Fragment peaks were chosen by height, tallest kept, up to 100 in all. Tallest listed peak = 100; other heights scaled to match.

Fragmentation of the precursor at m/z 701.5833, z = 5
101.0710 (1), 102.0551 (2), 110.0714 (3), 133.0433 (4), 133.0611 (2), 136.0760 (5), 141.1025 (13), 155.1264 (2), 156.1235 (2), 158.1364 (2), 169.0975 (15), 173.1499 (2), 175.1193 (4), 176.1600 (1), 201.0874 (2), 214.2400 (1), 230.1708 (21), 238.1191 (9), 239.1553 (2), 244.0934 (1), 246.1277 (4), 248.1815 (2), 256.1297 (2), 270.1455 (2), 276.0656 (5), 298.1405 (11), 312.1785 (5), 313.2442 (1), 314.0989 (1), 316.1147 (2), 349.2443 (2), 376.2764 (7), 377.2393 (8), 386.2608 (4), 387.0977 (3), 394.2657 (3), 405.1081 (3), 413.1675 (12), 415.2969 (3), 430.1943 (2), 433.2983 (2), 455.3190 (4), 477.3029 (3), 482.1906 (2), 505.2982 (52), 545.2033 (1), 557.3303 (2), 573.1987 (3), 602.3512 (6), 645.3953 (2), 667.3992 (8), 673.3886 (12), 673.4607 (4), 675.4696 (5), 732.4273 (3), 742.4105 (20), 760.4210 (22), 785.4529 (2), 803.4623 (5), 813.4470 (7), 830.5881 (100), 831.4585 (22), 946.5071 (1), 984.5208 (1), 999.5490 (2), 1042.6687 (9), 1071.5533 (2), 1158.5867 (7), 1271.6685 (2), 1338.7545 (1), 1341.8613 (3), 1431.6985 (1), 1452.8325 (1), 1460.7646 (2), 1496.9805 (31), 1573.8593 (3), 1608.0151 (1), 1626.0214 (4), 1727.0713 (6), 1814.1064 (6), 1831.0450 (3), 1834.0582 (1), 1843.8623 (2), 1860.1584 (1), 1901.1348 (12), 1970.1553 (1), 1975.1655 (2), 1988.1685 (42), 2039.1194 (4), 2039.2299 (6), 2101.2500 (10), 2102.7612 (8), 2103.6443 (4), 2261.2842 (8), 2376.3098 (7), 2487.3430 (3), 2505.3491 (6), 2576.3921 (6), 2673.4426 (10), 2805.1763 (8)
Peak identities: 101.0710 is imm(Q); 102.0551 is imm(E); 133.0433 is imm(C(cam)); 141.1025 is internal-PA-CO; 169.0975 is internal-PA; 201.0874 is internal-AE; 230.1708 is tag ion; 238.1191 is internal-PAS-H2O; 256.1297 is internal-PAS; 276.0656 is internal-DC[Carbamidomethyl]; 298.1405 is internal-PAE; 316.1147 is internal-AED; 349.2443 is a1; 376.2764 is y1; 377.2393 is b1; 387.0977 is internal-EDC[Carbamidomethyl]-H2O; 405.1081 is internal-EDC[Carbamidomethyl]; 413.1675 is internal-PAED; 455.3190 is internal-PK[TMT6plex]; 477.3029 is a2; 505.2982 is b2; 573.1987 is internal-PAEDC[Carbamidomethyl]; 602.3512 is b3; 645.3953 is a4; 667.3992 is internal-PK[TMT6plex]PD; 673.3886 is b4; 732.4273 is a5; 742.4105 is b5-H2O; 760.4210 is b5; 803.4623 is a6; 813.4470 is b6-H2O; 830.5881 is y3; 831.4585 is b6; 999.5490 is b8; 1042.6687 is y5; 1496.9805 is y7; 1608.0151 is y8-H2O; 1626.0214 is y8; 1727.0713 is y9; 1814.1064 is y10; 1901.1348 is y11; 1970.1553 is y12-H2O; 1988.1685 is y12; 2101.2500 is y13; 2261.2842 is y14; 2376.3098 is y15; 2487.3430 is y16-H2O; 2505.3491 is y16; 2576.3921 is y17; 2673.4426 is y18
Peptide: [TMT6plex]-FQPASAPAEDC[Carbamidomethyl]ISSSTEPK[TMT6plex]PDPK[TMT6plex]K[TMT6plex], confident
PTMs: a TMT 6/10/11-plex tag on the N-terminus, carbamidomethylation on C11, a TMT 6/10/11-plex tag on K19, a TMT 6/10/11-plex tag on K23 and a TMT 6/10/11-plex tag on K24 | Elemental formula: C143[13C]16H255N33[15N]4O48S | Precursor mass error: +0.3 ppm | Intensity explained: 81% | Cleavages seen: 20 of 23 | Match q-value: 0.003 | Protein's organism: Homo sapiens | Measured neutral mass: 3502.880 Da

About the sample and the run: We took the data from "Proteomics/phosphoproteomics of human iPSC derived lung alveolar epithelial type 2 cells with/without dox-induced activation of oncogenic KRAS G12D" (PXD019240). Origin (species): Homo sapiens. The sample: strain: iPSC line with NKX2-1 GFP and SFTPC tdTomato reporters; material: iPSC-derived alveolar epithelial type 2 cells; genotype: doxycycline-inducible KRAS G12D in AAVS1; extract: whole proteome; tmt mix: doxycycline vs vehicle. Protease used: trypsin. The data come from Q Exactive HF-X. Peaks come from MaxQuant's processed lists, in which most multiply charged fragments are given as 1+.